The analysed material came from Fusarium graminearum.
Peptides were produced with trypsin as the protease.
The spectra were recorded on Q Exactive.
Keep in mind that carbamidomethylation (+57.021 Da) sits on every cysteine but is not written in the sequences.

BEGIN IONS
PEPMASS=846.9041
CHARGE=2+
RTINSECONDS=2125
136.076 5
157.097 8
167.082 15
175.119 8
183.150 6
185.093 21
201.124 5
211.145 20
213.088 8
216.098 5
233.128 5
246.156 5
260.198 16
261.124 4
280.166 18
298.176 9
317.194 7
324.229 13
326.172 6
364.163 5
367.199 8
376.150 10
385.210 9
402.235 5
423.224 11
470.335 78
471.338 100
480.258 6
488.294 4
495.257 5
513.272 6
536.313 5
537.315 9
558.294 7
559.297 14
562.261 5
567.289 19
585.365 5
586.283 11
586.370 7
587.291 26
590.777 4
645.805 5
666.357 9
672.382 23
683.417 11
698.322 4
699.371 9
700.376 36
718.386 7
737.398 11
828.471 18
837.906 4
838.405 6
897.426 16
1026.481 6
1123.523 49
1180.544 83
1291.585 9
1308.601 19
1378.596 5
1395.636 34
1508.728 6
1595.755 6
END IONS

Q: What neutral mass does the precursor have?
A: Subtract 1.00728 from the m/z and multiply the result by 2: 1691.794 Da.

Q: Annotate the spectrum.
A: y1 +R (175.12), y2 +A (246.16), y3 +A (317.19), y4 +Y (480.26), y5 +S (567.29), y6 +V (666.36), y7 +A (737.40), y8 +C (897.43), y9 +E (1026.48), y10 +P (1123.52), y10^2 (562.26), y11 +G (1180.54), y11^2 (590.78), y12 +Q (1308.60), y13 +S (1395.64), y13^2 (698.32), y14 +L (1508.73), y15 +S (1595.76), b2 +PS (185.09), b3 +L (298.18), b4 +S (385.21), b5 +Q (513.27), y12-NH3 (1291.59), y12-H2O^2 (645.81), y13-NH3 (1378.60), b2-H2O (167.08), b3-H2O (280.17), b4-H2O (367.20), b5-H2O (495.26), a2 (157.10), p-H2O^2 (837.91), int SL (201.12), int SQ (216.10), immonium Y (136.08), p-H2O^2 iso1 (838.41)

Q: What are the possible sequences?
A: PSLSQGPECAVSYAAR (0.99)

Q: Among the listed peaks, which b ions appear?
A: b2, b3, b4 and b5.

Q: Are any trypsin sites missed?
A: It has none.